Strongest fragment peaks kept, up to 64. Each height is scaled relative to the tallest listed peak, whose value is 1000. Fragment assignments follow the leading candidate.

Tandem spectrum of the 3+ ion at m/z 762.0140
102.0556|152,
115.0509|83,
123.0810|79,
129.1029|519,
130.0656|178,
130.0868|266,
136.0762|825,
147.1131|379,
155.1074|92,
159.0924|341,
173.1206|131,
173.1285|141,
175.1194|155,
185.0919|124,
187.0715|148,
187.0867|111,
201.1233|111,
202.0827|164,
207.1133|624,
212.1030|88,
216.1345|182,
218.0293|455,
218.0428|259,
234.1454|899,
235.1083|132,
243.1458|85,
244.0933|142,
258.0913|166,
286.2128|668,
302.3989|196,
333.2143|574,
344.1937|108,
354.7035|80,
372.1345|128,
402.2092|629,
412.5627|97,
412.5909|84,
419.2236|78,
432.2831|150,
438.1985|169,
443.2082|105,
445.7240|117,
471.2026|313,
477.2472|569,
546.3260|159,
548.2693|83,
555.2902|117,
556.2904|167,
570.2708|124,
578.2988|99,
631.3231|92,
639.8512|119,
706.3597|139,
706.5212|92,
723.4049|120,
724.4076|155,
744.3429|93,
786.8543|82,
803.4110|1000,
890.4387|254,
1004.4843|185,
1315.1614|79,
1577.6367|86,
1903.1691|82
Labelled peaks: 147.1131 [y(1) +K], 234.1454 [y(2) +S], 333.2143 [y(3) +V], 432.2831 [y(4) +V], 546.3260 [y(5) +N], 706.3597 [y(6) +C[Carbamidomethyl]], 803.4110 [y(7) +P], 402.2092 [y(7)²⁺], 890.4387 [y(8) +S], 445.7240 [y(8)²⁺], 1004.4843 [y(9) +N], 235.1083 [b(2) +AY], 477.2472 [b(3) +K[GG]], 578.2988 [b(4) +T], 129.1029 [y(1)-H2O], 130.0868 [y(1)-NH3], 216.1345 [y(2)-H2O], 207.1133 [a(2)], 115.0509 [int GG], 185.0919 [int SP], 187.0715 [int GE], 202.0827 [int NS], 244.0933 [int EN], 258.0913 [int PC[Carbamidomethyl]], 344.1937 [int K[GG]T], 372.1345 [int PC[Carbamidomethyl]N], 471.2026 [int PC[Carbamidomethyl]NV], 570.2708 [int PC[Carbamidomethyl]NVV], 631.3231 [int K[GG]TTW], 102.0556 [E immonium], 136.0762 [Y immonium], 159.0924 [W immonium]
Suggested sequence: AYK[GG]TTWGDGGENSPC[Carbamidomethyl]NVVSK (99%)
Mods: a diglycine remnant of ubiquitin on K3 and carbamidomethylation on C15
Formula: C96H146N28O35S
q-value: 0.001
Source protein: Synaptosomal-associated protein 23 (SNAP23, O00161)
Position in protein: 98-117
Species: Homo sapiens
Neutral mass: 2283.020 Da
Residues the ladder does not order: A1-Y2, T5-E11

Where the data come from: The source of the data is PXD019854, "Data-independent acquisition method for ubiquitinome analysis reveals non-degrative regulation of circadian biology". The origin of the sample is Homo sapiens. Recorded for this sample: strain: U2OS; material: cells; treatment: MG132 (proteasome inhibitor); dose: 10 µM; time: 4 h; medium: DMEM with 10% fetal bovine serum; extract: diGly (K-ε-GG) antibody enrichment; fraction: pool P2. enzyme=trypsin. The instrument was Q Exactive, and the fragmentation method was HCD.